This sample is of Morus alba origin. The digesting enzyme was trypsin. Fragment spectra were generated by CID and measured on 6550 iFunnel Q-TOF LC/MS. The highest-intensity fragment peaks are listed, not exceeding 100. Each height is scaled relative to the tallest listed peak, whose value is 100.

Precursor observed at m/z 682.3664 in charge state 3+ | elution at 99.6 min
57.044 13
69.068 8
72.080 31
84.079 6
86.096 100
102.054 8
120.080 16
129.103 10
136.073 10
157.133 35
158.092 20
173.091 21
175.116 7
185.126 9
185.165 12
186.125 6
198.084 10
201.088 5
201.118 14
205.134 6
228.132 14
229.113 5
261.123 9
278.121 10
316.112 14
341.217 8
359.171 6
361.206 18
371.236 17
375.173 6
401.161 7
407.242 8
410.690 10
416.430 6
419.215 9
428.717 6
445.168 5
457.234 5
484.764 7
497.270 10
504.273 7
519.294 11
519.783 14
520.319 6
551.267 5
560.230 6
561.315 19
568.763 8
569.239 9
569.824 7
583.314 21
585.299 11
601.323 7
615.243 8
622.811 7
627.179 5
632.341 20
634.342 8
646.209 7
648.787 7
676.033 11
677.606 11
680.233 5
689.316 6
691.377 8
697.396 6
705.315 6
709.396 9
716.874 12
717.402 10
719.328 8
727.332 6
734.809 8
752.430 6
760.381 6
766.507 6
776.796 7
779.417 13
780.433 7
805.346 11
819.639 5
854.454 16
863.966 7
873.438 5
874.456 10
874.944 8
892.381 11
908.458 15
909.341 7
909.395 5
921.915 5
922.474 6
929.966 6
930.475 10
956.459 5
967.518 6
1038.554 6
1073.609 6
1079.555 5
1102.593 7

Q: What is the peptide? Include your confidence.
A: HAVVLGGGYIAVEFASIWR 90%

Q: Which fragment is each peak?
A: Imm-L/I 86.096; Imm-V 72.080; y1-NH3 158.092; y5 632.341; y4 561.315; b9 854.454; Imm-F 120.080; y7 908.458; internal-LGG 228.132; b11^2 519.783; y6 779.417; Imm-Y 136.073; b4 407.242; b8 691.377; Imm-E 102.054; y1 175.116; y8^2 504.273; b10 967.518; b5 520.319; b11 1038.554

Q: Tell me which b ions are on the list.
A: b4, b5, b8, b9, b10 and b11.